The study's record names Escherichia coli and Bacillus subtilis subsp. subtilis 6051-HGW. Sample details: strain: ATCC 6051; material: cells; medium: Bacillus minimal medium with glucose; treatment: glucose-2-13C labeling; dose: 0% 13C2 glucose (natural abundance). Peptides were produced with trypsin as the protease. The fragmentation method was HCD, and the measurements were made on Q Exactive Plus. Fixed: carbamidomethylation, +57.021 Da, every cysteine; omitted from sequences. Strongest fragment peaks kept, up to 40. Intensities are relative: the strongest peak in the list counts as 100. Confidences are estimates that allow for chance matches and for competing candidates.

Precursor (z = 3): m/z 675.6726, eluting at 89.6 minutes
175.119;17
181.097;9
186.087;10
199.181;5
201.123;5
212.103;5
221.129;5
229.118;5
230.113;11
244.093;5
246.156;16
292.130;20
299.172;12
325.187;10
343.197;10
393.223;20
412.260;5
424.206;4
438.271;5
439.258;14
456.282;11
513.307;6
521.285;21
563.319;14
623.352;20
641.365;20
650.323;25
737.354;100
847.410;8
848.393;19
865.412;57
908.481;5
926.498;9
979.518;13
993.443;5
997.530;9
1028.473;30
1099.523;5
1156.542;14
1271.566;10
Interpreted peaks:
y1 175.119
y2 246.156
y3 393.223
y4 521.285
y5 650.323
y6 737.354
y7 865.412
y8 1028.473
y9 1099.523
y10 1156.542
y11 1271.566
b2 230.113
b3 343.197
b4 456.282
b5 513.307
b6 641.365
b9 926.498
b10 997.530
y7-H2O 847.410
y7-NH3 848.393
y7-H2O²⁺ 424.206
b2-H2O 212.103
b3-H2O 325.187
b4-H2O 438.271
b4-NH3 439.258
b6-H2O 623.352
b9-H2O 908.481
b10-H2O 979.518
int. GQ 186.087
int. IN[Deamidated]-CO 201.123
int. IN[Deamidated] 229.118
int. N[Deamidated]GA 244.093
int. YQ 292.130
int. LGQ 299.172
Possible sequences:
- QTLLGQIN[Deamidated]GAYQSEQFAR (0.99)
Theoretical neutral mass: 2023.9963 Da
Intensity explained: 93%
Bond coverage: 16 of 17
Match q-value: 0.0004
Order not shown by the fragments: Q1-T2